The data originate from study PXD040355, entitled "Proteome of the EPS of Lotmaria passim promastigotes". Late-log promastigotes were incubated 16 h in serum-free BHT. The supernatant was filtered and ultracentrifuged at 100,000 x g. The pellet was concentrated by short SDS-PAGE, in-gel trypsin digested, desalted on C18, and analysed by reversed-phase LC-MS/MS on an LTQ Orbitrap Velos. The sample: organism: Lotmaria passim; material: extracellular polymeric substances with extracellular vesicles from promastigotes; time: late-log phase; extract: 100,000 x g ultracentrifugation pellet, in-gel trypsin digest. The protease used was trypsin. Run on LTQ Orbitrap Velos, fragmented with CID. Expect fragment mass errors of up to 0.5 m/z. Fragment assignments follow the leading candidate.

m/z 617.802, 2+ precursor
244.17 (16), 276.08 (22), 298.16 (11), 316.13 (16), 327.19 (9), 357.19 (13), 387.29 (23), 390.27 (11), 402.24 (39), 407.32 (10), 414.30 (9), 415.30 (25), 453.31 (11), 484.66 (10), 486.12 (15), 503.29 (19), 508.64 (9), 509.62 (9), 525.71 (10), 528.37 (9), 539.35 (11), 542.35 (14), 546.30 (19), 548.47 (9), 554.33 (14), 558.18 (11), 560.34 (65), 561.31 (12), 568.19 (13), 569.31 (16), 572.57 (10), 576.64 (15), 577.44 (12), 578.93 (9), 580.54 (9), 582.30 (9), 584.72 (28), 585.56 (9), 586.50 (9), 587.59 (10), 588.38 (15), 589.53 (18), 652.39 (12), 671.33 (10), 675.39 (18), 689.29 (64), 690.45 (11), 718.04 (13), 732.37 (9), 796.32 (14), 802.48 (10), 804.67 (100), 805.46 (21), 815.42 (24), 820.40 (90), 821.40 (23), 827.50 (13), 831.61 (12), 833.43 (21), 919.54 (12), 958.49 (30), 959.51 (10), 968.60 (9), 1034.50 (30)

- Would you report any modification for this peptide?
  No, none.

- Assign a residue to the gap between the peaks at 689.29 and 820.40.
  A difference of 131.11 is observed; it matches methionine (M), residue mass 131.04.

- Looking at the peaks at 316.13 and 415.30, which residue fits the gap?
  Delta = 99.17; match: valine (V) (residue mass 99.07).

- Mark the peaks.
  298.16 -> b3-H2O, 316.13 -> b3, 387.29 -> a4, 402.24 -> y4, 415.30 -> b4, 503.29 -> y5, 542.35 -> y6-H2O, 546.30 -> b5, 560.34 -> y6, 561.31 -> y6 M+1, 671.33 -> y7-H2O, 675.39 -> b6, 689.29 -> y7, 690.45 -> y7 M+1, 732.37 -> b7, 815.42 -> b8-H2O, 820.40 -> y8, 821.40 -> y8 M+1, 833.43 -> b8, 919.54 -> y9, 1034.50 -> y10

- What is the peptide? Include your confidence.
  VTDVMEGTPASK - 0.99

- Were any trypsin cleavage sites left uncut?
  No site was missed.

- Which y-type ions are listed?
  y4, y5, y6, y7, y8, y9 and y10.